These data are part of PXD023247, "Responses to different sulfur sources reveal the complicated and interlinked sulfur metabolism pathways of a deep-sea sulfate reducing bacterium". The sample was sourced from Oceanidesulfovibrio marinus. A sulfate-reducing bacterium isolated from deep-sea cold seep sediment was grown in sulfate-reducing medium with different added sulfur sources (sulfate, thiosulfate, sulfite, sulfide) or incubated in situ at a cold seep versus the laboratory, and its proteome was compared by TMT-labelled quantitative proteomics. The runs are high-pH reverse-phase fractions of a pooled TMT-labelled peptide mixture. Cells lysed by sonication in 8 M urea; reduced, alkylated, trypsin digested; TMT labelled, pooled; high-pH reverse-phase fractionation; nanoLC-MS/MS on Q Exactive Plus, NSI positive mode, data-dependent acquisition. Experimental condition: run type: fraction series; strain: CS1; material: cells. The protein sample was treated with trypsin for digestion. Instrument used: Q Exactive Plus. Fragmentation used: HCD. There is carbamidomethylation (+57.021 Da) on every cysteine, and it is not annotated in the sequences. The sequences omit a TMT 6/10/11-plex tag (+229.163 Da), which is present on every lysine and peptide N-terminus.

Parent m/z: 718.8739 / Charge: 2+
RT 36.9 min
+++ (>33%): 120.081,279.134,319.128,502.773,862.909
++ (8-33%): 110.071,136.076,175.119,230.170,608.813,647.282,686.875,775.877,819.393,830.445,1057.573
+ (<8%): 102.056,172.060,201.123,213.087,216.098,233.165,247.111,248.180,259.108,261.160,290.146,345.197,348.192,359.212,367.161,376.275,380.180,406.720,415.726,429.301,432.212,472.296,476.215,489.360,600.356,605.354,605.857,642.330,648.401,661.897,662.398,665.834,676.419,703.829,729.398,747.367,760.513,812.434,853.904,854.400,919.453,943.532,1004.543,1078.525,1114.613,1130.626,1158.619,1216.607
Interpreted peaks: 102.056 Imm-E | 136.076 Imm-Y | 230.170 cleaved tag | 279.134 y2 | 359.212 b1 | 380.180 y3 | 472.296 b2 | 476.215 y4-H2O | 600.356 b3 | 729.398 b4 | 812.434 b5-H2O | 819.393 y7-H2O | 830.445 b5 | 943.532 b6 | 1057.573 b7 | 1130.626 a8 | 1158.619 b8
Assignment: ELQETLNTPY
Assignment confidence: 90%
PTMs: only the fixed ones | Formula: C61[13C]4H102N13[15N]O22 | Calculated monoisotopic mass: 1435.7398 Da | Mass error: -4.5 ppm | Intensity explained: 25% | Cleavage: one end was not made by the enzyme | Order not fixed by the main ion series: P9-Y10